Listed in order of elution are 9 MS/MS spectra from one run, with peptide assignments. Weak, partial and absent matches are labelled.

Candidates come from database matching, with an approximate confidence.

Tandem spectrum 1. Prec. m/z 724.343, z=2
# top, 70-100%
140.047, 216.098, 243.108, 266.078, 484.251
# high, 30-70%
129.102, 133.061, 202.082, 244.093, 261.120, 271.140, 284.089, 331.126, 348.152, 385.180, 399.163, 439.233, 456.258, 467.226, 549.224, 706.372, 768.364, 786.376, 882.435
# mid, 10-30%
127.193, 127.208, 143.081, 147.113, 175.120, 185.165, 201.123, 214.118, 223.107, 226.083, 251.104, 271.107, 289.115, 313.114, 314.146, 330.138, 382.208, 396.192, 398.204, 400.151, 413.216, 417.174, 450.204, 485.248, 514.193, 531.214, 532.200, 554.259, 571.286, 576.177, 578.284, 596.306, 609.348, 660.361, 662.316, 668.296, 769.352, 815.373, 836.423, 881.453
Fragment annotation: no ion series assigned
First choice: no peptide assigned

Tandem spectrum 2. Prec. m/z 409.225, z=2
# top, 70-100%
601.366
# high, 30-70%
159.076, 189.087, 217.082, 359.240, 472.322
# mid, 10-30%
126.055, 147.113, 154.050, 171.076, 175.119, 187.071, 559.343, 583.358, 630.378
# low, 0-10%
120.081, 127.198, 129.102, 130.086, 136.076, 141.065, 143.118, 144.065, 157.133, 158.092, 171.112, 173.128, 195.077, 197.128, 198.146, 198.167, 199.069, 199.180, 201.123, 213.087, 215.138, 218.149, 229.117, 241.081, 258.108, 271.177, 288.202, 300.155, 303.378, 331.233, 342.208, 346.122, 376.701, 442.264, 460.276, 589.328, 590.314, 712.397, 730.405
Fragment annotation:
  175.12 y1
  288.20 y2
  359.24 y3
  472.32 y4
  601.37 y5
  730.41 y6
  217.08 b2
  346.12 b3
  158.09 y1-NH3
  271.18 y2-NH3
  583.36 y5-H2O
  712.40 y6-H2O
  199.07 b2-H2O
  189.09 a2
First choice: SEEIALR
Probability correct: 0.95
Competing matches: n/a
Chemical formula: C34H60N10O13; Theoretical neutral mass: 816.4341 Da; Intensity explained: 57%; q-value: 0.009

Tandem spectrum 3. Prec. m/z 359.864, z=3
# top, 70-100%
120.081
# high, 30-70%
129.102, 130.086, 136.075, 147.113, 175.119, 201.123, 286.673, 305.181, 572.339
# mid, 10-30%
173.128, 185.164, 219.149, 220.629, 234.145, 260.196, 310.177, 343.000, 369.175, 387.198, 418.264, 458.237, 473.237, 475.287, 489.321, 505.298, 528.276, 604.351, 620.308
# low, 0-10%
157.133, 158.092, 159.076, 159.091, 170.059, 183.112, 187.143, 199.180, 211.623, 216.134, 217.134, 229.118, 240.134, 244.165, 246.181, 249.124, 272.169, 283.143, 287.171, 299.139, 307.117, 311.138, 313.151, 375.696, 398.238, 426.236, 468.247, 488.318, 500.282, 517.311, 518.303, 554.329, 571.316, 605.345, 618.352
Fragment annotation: no ion series assigned
First choice: none found

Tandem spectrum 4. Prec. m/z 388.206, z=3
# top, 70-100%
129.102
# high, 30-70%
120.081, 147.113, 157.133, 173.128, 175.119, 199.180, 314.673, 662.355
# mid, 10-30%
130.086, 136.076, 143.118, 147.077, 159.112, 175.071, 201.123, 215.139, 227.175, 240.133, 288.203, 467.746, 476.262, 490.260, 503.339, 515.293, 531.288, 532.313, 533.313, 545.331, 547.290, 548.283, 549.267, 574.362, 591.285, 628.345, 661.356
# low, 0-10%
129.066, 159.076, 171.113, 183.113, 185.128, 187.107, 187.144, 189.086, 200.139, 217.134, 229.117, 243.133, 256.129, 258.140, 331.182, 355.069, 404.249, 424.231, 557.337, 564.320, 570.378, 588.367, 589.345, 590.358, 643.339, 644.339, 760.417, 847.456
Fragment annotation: no ion series assigned
First choice: unidentified
A peptide near this m/z would explain some peaks: IISSVEQKEK, 3+, precursor 387.55. Ions: y1 147.11, b2 227.18, y3 404.25, y4 532.31, y5 661.36, y6 760.42, y7 847.46

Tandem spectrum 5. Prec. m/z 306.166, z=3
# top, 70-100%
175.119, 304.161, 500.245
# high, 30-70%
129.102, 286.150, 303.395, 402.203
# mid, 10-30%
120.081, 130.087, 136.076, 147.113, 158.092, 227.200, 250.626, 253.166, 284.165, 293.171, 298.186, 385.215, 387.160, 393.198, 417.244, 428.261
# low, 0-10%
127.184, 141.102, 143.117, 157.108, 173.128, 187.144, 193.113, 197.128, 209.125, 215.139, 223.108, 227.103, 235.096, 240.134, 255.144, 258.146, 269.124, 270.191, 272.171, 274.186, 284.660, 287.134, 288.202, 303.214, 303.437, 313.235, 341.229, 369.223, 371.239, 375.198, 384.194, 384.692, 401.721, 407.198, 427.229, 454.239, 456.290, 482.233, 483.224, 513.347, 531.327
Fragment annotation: no ion series assigned
First choice: not identified

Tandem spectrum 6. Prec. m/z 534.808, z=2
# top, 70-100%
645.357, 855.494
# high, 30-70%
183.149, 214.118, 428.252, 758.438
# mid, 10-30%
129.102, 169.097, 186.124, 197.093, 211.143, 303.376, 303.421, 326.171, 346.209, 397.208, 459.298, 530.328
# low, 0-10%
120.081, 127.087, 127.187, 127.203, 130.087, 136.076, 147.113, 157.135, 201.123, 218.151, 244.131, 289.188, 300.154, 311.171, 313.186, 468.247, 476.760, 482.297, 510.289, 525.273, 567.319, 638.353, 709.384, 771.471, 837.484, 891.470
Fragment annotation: no ion series assigned
First choice: no confident match

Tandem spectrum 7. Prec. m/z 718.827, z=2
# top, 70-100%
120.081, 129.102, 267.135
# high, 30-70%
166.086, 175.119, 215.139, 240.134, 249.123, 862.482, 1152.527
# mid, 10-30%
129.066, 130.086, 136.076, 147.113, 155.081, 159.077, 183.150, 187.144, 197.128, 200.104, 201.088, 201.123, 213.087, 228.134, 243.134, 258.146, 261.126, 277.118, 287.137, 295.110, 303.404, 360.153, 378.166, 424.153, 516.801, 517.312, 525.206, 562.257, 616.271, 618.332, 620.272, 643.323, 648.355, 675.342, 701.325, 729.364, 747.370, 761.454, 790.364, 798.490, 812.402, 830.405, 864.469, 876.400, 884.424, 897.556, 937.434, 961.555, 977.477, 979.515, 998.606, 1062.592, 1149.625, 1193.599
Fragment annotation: no ion series assigned
First choice: no reliable match

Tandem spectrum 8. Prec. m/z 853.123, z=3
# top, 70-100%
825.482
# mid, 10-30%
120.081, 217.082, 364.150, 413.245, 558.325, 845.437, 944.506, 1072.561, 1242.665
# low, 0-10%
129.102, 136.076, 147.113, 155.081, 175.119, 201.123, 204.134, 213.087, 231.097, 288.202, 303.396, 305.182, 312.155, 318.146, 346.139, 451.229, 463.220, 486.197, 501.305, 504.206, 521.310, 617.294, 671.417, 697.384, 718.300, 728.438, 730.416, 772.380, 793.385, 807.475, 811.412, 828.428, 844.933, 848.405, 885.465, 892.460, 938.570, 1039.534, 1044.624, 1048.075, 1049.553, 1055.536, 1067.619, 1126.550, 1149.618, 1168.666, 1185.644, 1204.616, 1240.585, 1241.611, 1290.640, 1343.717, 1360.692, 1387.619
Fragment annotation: no ion series assigned
First choice: unassigned
A peptide near this m/z would explain some peaks: ESFTGLQVDDVDLIR, 2+, precursor 853.93. Ions: y1 175.12, b2 217.08, y2 288.20, b3 364.15, y7 845.44, y8 944.51, y9 1072.56, y10 1185.64, y11 1242.67, y12 1343.72

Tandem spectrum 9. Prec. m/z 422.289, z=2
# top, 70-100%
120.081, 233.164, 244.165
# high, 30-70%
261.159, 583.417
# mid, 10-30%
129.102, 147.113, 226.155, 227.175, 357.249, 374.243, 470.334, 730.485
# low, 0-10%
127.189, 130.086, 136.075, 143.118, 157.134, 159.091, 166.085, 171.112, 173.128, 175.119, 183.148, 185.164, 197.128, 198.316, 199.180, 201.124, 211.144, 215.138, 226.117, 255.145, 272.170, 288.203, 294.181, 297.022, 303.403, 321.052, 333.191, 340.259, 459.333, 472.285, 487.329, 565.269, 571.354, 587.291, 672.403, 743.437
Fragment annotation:
  147.11 y1
  244.17 y2
  357.25 y3
  470.33 y4
  583.42 y5
  730.49 y6
  261.16 b2
  374.24 b3
  487.33 b4
  129.10 y1-H2O
  130.09 y1-NH3
  226.16 y2-H2O
  233.16 a2
  459.33 a4
  183.15 int. LP-CO
  199.18 int. IL-CO
  211.14 int. LP
  227.18 int. IL
  340.26 int. ILL
  120.08 imm. F
First choice: LFILLPK
Probability correct: 0.45
Competing matches: LFIIIPK (0.45)

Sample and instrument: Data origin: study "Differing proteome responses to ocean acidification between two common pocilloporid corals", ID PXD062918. The sample was prepared from Stylophora pistillata. Protease for the digest: trypsin. These are HCD spectra.